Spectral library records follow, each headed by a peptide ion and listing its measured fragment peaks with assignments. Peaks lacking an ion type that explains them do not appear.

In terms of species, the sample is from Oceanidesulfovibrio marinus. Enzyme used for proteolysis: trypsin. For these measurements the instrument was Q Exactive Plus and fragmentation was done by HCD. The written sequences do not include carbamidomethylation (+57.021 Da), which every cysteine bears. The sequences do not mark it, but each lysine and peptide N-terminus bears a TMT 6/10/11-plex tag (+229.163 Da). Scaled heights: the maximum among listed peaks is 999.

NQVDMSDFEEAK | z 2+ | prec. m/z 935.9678
104.05 101 M immonium
120.08 34 F immonium
230.17 950 cleaved tag
316.22 58 a1
344.21 398 b1
376.28 564 y1
444.28 99 a2
447.31 586 y2
472.27 478 b2
543.34 92 a3
558.35 23 y3-H2O
571.34 379 b3
576.36 318 y3
669.34 25 b4-NH3
686.37 999 b4
705.40 106 y4
755.36 21 y11-H2O++
817.41 163 b5
852.47 505 y5
904.43 68 b6
926.96 268 precursor-H2O++
927.46 681 precursor-NH3++
950.47 21 y6-NH3
967.49 109 y6
1002.44 20 b7-NH3
1019.47 475 b7
1054.52 155 y7
1166.54 54 b8
1167.53 55 b8 13C
1185.56 412 y8
1295.58 125 b9
1300.59 206 y9
1399.66 131 y10
1424.62 141 b10
1495.65 91 b11
1527.72 56 y11
Conf.: 99%